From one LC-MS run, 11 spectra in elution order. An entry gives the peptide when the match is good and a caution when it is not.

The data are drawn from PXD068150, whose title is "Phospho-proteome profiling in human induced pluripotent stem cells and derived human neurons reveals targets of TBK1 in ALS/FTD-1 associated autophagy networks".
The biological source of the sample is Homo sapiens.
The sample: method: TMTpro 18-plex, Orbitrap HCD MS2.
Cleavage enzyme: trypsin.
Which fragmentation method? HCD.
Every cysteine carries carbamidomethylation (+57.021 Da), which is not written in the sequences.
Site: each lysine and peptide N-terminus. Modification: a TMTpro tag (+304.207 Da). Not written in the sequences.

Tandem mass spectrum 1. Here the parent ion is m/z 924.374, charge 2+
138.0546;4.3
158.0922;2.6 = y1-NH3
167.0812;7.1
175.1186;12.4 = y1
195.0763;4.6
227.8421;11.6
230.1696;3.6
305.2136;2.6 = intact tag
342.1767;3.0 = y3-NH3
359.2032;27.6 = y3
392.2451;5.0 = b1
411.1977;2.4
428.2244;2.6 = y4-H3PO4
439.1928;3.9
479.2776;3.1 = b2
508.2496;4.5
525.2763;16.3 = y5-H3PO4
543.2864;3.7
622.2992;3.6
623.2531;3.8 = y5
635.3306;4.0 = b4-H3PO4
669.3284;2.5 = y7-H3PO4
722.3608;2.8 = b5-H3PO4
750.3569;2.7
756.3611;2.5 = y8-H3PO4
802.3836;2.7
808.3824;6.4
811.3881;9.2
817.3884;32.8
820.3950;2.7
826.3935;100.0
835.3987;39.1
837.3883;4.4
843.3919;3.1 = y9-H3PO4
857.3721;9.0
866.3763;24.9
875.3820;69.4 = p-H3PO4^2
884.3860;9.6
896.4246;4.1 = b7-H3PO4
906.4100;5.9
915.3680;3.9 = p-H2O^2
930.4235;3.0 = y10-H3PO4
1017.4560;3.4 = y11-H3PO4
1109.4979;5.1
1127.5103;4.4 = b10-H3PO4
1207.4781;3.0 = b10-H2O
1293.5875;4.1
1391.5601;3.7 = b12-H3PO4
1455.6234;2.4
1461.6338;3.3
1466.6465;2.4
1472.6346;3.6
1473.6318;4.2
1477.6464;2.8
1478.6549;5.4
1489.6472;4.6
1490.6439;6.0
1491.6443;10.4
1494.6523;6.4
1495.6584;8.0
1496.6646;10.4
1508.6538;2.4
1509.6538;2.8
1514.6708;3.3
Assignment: SSS[Phospho]SSSSSGSPS[Phospho]PSR
Chance of being right: 0.55
Could also be: SSSS[Phospho]SSSSGSPS[Phospho]PSR, probability 0.35
These differ only in where the modification sits.

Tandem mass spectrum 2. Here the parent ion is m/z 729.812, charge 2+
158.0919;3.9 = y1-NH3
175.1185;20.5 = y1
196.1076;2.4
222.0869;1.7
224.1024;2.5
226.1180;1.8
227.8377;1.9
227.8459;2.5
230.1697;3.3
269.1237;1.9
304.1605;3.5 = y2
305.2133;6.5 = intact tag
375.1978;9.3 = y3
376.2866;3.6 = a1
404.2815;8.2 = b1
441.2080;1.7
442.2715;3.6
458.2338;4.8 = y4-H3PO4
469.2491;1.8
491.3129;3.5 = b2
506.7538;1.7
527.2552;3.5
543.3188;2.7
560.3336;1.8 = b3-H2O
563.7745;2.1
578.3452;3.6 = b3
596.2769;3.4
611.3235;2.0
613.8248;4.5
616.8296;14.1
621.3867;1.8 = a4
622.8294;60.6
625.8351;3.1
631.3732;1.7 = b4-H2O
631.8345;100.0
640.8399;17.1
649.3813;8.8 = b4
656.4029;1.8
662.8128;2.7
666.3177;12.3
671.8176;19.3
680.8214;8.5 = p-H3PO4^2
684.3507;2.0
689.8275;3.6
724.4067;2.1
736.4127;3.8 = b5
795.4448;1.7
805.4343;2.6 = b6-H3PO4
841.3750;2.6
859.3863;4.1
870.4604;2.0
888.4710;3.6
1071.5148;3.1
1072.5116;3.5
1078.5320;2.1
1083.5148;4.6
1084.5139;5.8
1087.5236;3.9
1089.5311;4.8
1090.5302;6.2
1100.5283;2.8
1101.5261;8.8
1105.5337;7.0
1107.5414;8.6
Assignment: VSSASS[Phospho]T[Phospho]AER
Chance of being right: 0.95
Could also be: none in contention

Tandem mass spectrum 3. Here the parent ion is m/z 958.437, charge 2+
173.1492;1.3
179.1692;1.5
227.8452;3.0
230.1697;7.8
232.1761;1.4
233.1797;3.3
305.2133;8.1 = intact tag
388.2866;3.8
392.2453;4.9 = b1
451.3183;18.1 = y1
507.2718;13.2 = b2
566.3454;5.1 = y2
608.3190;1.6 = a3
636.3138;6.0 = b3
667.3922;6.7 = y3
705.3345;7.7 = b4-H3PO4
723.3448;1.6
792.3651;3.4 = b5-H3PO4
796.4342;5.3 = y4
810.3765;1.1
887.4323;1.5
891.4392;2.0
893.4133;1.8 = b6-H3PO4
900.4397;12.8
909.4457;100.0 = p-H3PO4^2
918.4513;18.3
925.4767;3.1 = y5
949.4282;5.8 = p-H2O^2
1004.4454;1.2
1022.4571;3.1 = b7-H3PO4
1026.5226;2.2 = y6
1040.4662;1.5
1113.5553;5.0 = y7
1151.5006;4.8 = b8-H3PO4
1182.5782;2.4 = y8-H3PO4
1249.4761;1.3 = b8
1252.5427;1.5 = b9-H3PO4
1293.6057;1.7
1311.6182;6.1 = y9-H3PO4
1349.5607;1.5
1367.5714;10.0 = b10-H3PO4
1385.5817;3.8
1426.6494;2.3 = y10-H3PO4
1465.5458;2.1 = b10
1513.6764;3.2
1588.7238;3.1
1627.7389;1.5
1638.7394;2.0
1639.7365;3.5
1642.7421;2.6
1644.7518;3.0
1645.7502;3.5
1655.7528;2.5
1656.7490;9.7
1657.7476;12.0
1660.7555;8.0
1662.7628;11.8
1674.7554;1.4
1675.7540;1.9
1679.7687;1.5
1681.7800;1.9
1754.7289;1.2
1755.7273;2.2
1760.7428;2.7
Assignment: SDES[Phospho]STEETDK
Chance of being right: 0.55
Could also be: SDESS[Phospho]TEETDK, probability 0.30; SDESST[Phospho]EETDK, probability 0.10
These differ only in where the modification sits.

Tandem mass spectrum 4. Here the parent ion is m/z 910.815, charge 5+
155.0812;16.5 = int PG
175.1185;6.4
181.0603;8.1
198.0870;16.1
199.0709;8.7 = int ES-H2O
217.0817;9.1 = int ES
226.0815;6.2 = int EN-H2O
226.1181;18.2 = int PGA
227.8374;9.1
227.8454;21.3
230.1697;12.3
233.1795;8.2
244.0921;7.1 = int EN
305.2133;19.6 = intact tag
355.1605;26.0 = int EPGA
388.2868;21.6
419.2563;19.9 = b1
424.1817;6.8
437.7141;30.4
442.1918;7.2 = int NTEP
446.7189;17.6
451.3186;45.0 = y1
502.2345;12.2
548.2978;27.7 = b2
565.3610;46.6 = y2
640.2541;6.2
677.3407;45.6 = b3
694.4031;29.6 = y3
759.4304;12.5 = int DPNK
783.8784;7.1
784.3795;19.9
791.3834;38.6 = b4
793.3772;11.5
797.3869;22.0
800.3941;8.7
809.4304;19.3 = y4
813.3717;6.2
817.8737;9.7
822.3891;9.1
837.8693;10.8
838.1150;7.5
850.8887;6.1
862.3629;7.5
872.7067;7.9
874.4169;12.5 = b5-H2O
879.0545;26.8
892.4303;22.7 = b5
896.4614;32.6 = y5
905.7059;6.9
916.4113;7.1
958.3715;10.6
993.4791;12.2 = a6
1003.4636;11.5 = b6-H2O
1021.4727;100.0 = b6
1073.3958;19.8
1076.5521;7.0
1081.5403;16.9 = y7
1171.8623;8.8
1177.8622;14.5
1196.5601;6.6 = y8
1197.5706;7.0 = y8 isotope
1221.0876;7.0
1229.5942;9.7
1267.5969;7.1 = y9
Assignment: NEENTEPGAESSENADDPNKDTSENADGQSDENK
Chance of being right: 0.90
Could also be: none in contention

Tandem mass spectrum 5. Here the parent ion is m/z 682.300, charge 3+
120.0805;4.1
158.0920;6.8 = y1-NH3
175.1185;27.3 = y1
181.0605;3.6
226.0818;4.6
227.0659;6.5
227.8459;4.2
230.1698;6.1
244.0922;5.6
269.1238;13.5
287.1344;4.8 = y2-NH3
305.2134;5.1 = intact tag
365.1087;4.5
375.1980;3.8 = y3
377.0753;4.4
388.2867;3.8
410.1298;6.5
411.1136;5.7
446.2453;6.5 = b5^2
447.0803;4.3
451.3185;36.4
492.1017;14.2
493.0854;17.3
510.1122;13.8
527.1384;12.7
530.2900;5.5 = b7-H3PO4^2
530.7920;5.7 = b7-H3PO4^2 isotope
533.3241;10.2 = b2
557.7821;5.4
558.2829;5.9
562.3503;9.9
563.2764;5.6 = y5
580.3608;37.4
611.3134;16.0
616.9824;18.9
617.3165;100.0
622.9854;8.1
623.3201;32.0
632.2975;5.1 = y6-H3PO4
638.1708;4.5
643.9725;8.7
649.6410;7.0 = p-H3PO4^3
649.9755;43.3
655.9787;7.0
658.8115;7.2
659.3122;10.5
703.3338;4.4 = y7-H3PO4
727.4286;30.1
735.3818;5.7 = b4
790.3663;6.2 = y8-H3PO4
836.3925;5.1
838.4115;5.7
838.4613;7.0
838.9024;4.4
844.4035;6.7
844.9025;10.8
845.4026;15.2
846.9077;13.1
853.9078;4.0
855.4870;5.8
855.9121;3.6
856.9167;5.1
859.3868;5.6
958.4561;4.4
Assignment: LDSDRVS[Phospho]SAS[Phospho]STAER
Chance of being right: 0.80
Could also be: none in contention

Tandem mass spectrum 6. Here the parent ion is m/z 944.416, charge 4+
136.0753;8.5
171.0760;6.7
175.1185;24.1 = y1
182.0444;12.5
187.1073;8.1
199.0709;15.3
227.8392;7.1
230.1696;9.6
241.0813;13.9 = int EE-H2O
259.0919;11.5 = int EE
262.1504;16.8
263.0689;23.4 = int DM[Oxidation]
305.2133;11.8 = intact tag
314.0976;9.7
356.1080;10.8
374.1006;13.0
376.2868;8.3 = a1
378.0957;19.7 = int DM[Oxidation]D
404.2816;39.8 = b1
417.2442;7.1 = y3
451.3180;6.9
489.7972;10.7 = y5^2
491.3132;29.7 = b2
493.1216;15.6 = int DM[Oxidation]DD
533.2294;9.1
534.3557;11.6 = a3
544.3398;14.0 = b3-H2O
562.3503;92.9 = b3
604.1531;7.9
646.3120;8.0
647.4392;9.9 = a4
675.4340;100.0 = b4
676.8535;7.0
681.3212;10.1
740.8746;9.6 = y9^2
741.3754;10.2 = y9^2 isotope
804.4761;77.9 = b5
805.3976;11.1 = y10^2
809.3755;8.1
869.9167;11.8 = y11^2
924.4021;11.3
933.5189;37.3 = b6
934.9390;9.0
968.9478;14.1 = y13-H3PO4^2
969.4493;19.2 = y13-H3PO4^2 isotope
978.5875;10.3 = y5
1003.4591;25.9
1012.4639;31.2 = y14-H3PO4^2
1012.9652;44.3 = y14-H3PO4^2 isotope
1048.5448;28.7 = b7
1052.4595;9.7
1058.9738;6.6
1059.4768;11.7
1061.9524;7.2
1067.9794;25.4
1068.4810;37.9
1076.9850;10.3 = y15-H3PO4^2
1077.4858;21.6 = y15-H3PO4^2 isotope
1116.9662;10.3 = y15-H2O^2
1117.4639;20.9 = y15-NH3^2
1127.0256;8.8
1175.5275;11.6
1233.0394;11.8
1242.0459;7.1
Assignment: VSALEEDM[Oxidation]DDVESS[Phospho]EEEEEEDEKLER
Chance of being right: 0.90
Could also be: VSALEEDM[Oxidation]DDVES[Phospho]SEEEEEEDEKLER, probability 0.10
These differ only in where the modification sits.

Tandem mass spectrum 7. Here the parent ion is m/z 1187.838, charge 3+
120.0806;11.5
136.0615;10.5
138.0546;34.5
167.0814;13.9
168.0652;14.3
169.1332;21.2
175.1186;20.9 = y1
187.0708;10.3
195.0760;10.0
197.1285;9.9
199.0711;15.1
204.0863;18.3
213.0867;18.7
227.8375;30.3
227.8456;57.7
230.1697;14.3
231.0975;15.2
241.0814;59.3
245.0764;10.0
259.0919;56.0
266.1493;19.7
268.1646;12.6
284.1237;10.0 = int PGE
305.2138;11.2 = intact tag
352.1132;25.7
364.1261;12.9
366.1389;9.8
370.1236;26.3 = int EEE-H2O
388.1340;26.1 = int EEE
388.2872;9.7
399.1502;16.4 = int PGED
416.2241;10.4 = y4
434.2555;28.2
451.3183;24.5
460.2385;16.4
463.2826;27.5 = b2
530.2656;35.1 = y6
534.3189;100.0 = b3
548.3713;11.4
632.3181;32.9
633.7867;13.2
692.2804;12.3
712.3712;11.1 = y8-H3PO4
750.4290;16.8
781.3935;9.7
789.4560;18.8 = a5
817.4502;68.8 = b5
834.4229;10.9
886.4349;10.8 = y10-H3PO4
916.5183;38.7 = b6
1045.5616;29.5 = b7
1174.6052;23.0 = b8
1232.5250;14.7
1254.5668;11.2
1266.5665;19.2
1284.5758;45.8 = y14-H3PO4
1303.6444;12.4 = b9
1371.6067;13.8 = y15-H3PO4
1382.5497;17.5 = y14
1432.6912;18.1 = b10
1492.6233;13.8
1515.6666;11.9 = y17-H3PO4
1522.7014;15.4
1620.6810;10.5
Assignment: GTAPWVEEEEEEEEGSSPGEDSSS[Phospho]LGGGPSR
Chance of being right: 0.65
Could also be: GTAPWVEEEEEEEEGSSPGEDS[Phospho]SSLGGGPSR, probability 0.20; GTAPWVEEEEEEEEGSSPGEDSS[Phospho]SLGGGPSR, probability 0.10
These differ only in where the modification sits.

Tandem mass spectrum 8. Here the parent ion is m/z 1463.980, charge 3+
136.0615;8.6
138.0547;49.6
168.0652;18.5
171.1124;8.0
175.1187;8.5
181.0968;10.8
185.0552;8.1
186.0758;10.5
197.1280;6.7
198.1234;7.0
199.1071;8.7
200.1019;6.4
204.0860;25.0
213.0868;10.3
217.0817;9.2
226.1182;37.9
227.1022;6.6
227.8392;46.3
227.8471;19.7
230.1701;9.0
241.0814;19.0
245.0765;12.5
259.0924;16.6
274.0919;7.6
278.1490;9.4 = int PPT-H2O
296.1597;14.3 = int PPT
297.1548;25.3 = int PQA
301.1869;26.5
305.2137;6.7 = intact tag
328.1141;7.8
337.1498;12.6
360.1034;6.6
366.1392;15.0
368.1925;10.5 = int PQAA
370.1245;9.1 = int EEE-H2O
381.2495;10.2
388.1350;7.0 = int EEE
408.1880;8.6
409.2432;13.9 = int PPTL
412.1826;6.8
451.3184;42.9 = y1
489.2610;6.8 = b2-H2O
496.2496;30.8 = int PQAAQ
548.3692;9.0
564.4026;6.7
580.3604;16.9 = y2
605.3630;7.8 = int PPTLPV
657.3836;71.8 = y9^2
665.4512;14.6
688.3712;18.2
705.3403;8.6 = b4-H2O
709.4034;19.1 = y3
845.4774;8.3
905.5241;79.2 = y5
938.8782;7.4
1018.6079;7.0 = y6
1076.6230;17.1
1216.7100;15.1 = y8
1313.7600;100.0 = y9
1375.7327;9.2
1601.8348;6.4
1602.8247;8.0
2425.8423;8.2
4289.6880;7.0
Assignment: SDSEES[Phospho]GSEEEEEEEEEEQPQAAQPPTLPVEEK
Chance of being right: 0.20
Could also be: S[Phospho]DSEESGSEEEEEEEEEEQPQAAQPPTLPVEEK, probability 0.20; SDS[Phospho]EESGSEEEEEEEEEEQPQAAQPPTLPVEEK, probability 0.10; SDSEESGS[Phospho]EEEEEEEEEEQPQAAQPPTLPVEEK, probability 0.10
These differ only in where the modification sits.

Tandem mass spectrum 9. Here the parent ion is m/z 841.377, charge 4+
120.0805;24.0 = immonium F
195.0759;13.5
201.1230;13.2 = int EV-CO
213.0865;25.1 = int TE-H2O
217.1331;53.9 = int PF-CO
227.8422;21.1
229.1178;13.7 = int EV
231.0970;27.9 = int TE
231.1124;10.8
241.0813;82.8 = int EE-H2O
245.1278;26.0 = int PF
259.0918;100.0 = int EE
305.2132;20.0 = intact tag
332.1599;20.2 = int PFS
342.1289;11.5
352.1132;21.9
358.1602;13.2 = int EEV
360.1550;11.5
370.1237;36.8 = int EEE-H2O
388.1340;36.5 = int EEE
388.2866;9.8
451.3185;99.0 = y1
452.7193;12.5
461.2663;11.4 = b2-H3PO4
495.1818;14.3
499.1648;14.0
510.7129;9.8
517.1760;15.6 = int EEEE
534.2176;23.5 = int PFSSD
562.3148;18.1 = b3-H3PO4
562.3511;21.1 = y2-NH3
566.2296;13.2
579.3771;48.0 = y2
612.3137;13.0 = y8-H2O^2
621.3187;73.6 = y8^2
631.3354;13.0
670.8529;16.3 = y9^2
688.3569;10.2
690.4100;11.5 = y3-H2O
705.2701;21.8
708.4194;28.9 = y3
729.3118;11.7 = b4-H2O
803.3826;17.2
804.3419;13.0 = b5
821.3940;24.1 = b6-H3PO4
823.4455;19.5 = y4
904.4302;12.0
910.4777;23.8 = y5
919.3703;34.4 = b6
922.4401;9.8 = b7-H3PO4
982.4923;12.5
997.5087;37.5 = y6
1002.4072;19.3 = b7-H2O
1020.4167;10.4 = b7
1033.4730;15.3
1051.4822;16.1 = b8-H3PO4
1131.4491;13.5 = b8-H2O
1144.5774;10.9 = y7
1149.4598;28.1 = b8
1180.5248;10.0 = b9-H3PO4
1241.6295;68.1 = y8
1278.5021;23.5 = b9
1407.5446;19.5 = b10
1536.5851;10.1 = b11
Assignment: SS[Phospho]TSGDTEEEEEEEVVPFSSDEQK
Chance of being right: 0.65
Could also be: S[Phospho]STSGDTEEEEEEEVVPFSSDEQK, probability 0.15; SST[Phospho]SGDTEEEEEEEVVPFSSDEQK, probability 0.10; SSTS[Phospho]GDTEEEEEEEVVPFSSDEQK, probability 0.05
These differ only in where the modification sits.

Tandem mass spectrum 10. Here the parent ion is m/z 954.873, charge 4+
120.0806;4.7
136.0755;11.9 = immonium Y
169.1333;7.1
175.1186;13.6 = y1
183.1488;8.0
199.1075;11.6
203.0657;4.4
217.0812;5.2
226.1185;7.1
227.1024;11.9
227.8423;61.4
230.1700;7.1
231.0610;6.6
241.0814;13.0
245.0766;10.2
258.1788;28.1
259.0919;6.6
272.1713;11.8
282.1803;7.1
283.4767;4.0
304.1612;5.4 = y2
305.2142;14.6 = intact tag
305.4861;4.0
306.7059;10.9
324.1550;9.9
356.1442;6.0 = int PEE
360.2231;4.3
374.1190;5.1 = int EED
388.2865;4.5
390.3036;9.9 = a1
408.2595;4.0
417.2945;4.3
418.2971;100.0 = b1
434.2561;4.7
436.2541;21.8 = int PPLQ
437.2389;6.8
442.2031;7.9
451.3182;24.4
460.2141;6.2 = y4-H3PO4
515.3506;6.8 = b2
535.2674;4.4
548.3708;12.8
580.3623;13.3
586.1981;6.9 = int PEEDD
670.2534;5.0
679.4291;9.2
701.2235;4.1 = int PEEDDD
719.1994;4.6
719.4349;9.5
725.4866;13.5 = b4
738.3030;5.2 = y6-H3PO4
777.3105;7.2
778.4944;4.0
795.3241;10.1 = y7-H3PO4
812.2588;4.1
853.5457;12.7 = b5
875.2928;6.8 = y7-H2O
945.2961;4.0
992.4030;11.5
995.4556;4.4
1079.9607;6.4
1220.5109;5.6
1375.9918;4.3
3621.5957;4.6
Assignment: LPPLQPEEDDDEDEEDDDDLS[Phospho]QGYDSS[Phospho]ER
Chance of being right: 0.50
Could also be: LPPLQPEEDDDEDEEDDDDLS[Phospho]QGYDS[Phospho]SER, probability 0.35
These differ only in where the modification sits.

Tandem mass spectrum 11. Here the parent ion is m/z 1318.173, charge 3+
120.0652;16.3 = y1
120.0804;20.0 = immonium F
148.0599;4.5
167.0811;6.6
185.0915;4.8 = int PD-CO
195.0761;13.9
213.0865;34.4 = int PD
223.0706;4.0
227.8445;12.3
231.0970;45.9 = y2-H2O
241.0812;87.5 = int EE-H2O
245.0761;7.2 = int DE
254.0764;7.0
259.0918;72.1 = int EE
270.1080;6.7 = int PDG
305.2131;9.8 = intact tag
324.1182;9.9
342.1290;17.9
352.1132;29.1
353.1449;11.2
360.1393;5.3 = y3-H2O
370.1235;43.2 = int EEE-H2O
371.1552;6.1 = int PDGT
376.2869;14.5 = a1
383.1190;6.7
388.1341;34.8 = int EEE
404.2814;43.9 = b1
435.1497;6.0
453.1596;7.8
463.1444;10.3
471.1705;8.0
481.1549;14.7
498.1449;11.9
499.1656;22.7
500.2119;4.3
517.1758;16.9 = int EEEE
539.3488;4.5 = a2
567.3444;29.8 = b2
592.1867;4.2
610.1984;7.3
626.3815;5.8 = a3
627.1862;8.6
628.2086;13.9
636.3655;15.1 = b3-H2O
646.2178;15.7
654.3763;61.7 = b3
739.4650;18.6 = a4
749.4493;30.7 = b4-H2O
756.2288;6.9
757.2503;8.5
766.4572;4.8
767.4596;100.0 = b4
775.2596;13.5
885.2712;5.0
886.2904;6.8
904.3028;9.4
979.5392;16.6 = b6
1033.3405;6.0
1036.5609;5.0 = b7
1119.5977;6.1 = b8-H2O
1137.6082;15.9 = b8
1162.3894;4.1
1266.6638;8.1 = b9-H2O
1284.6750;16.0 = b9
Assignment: VYSLPDGTFSS[Phospho]DEDEEEEEEEEEEEEEEET
Chance of being right: 0.50
Could also be: VYSLPDGTFS[Phospho]SDEDEEEEEEEEEEEEEEET, probability 0.30; VYSLPDGTFSSDEDEEEEEEEEEEEEEEET[Phospho], probability 0.05
These differ only in where the modification sits.